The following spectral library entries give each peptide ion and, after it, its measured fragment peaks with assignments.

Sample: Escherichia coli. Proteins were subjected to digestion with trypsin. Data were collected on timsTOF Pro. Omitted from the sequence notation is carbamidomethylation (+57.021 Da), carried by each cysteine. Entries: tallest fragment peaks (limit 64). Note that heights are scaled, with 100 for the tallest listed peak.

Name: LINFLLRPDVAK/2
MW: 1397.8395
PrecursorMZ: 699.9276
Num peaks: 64
235.132 4
243.139 4
317.218 4 y3
340.262 3
366.251 3
375.211 4
409.290 2
419.236 3
488.285 16 b4
497.228 4
529.281 4
530.330 4
550.273 4
551.312 4
555.820 7
561.305 4
584.821 4
586.838 21 y10²⁺
601.368 3 b5
606.366 3
630.363 3
649.866 6
652.371 7
670.380 3
682.376 3
683.401 5
685.397 18 y6
690.915 4 parent-H2O²⁺
691.916 8
707.902 4
738.462 4
758.484 3
773.460 5
798.479 15 y7
799.470 7
831.472 4
836.486 4
857.535 3
858.426 4
870.548 6 b7
871.558 13
893.512 5
893.552 4 y8-H2O
894.505 9
911.558 19 y8
913.547 3
914.572 3
921.560 7
1026.573 4
1058.626 8 y9
1060.683 5
1075.586 3
1082.628 6 b9
1083.643 8
1165.629 5
1171.624 3
1172.661 8 y10
1173.678 16
1183.643 4
1253.729 3
1270.768 3
1285.757 11 y11
1298.687 3
1398.836 100 parent
Match confidence: 99%